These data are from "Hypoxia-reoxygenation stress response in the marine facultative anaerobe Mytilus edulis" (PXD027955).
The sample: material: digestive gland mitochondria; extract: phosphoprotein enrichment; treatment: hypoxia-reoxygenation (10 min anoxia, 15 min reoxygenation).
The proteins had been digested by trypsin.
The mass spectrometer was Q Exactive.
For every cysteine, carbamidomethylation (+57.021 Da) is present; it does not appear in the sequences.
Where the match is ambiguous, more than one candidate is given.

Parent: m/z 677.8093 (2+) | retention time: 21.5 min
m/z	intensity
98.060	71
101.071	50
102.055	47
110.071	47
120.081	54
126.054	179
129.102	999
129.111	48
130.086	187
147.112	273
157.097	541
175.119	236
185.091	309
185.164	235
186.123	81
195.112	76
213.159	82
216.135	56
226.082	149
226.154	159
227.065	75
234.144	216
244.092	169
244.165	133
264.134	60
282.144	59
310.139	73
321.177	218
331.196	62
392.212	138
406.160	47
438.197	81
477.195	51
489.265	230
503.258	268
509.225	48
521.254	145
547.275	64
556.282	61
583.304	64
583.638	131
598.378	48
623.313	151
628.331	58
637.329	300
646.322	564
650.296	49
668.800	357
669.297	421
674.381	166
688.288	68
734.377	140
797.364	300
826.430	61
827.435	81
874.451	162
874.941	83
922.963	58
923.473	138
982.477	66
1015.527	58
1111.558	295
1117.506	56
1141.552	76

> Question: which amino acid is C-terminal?
Lysine [K].

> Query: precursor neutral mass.
Mass (neutral) 1353.604 Da, computed as (m/z − 1.00728) × 2.

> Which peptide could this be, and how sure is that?
1. QDEGKFEEASSK: 99%

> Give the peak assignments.
147.112 y1
234.144 y2
321.177 y3
392.212 y4
521.254 y5
650.296 y6
797.364 y7
982.477 y9
244.092 b2
129.102 y1-H2O
130.086 y1-NH3
216.135 y2-H2O
226.082 b2-H2O
227.065 b2-NH3
688.288 b6-NH3
101.071 a1
668.800 precursor-H2O²⁺
669.297 precursor-NH3²⁺
406.160 internal FEE
477.195 internal FEEA
102.055 immonium E
120.081 immonium F

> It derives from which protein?
Uncharacterized protein (MEDL_24753, A0A8S3RQ78), residues 310 to 321.

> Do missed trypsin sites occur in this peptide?
1 skipped, after K5.